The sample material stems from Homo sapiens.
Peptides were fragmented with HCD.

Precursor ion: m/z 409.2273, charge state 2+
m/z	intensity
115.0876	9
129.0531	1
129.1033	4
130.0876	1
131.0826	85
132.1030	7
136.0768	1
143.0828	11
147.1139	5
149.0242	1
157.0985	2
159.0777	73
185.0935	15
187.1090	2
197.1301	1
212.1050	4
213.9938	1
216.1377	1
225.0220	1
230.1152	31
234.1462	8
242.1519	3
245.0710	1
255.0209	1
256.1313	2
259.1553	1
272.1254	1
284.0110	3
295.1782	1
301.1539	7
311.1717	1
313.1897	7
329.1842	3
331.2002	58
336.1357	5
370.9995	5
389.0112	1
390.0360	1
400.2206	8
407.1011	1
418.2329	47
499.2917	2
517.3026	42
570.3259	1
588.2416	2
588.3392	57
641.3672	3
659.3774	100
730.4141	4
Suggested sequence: SAAAVSPSK
Conf.: 99%
Could also be: nothing close
Modifications: none
Calculated monoisotopic mass: 816.4341 Da
Protein match: Reticulon-4 (RTN4, Q9NQC3)
Residues: 124-132
Assigned peaks: [(115.09, "AA-CO internal"), (129.10, "y1-H2O"), (130.09, "y1-NH3"), (131.08, "a2"), (143.08, "AA internal"), (147.11, "y1"), (157.10, "SP-CO internal"), (159.08, "b2"), (185.09, "SP internal"), (187.11, "VS internal"), (212.11, "b3-H2O"), (216.14, "y2-H2O"), (230.12, "b3"), (234.15, "y2"), (242.15, "AAV internal"), (259.16, "y5++"), (272.13, "SPS internal"), (301.15, "b4"), (313.19, "y3-H2O"), (329.18, "AAVS internal"), (331.20, "y3"), (400.22, "b5"), (418.23, "y4"), (499.29, "y5-H2O"), (517.30, "y5"), (570.33, "y6-H2O"), (588.34, "y6"), (641.37, "y7-H2O"), (659.38, "y7"), (730.41, "y8")]